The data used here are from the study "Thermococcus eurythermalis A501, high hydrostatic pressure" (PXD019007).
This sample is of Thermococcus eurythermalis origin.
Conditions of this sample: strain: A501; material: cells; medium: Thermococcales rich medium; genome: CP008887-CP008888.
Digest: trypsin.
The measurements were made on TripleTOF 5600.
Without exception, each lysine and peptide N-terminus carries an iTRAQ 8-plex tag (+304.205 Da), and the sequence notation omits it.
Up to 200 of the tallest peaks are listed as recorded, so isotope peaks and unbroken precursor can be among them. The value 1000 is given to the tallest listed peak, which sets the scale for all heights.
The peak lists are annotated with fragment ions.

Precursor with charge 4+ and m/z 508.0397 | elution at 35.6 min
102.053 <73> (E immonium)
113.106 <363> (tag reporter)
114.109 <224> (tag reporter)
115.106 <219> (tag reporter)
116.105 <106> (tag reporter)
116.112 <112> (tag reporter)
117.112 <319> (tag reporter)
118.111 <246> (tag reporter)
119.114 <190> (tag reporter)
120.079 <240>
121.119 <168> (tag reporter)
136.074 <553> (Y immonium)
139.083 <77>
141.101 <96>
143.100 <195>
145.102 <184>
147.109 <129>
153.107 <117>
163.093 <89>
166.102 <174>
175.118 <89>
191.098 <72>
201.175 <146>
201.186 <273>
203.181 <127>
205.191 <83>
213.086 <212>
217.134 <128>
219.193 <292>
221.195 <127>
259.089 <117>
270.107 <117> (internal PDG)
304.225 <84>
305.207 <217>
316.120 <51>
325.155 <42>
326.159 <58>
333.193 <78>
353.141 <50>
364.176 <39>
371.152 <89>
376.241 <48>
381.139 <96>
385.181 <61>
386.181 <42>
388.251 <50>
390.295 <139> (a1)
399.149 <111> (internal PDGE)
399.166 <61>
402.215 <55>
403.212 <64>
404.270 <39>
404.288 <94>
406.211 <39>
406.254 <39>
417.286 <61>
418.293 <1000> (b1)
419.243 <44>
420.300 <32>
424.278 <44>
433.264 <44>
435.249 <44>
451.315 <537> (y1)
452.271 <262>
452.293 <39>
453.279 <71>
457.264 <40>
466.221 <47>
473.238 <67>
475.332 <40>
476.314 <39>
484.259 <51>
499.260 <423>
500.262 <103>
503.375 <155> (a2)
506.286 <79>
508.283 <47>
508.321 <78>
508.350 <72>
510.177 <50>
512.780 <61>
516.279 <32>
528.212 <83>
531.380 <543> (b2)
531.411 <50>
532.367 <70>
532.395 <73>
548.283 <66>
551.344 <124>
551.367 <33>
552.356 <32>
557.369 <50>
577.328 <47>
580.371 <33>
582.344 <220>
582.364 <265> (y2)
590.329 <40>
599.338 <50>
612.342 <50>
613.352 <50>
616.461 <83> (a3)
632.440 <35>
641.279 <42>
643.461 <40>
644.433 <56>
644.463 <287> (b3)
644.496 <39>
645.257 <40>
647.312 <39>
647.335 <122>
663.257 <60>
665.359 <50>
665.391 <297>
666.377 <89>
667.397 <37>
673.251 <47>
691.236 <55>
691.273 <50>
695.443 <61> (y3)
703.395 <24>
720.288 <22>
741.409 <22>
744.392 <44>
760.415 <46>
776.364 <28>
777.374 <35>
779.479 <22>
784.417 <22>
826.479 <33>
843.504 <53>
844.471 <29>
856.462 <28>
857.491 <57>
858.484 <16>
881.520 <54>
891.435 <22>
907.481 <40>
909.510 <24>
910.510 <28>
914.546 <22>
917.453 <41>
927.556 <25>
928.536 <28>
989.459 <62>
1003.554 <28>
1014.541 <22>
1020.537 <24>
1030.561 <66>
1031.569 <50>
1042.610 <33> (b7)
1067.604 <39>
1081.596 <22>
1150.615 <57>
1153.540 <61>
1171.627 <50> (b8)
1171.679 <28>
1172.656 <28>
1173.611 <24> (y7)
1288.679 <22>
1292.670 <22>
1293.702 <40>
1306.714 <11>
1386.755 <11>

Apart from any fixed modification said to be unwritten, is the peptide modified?
No, none.

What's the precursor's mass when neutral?
The neutral mass is 2028.130 Da, from (m/z − 1.00728) × 4.

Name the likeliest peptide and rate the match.
LILPDGEEYIMK, 99%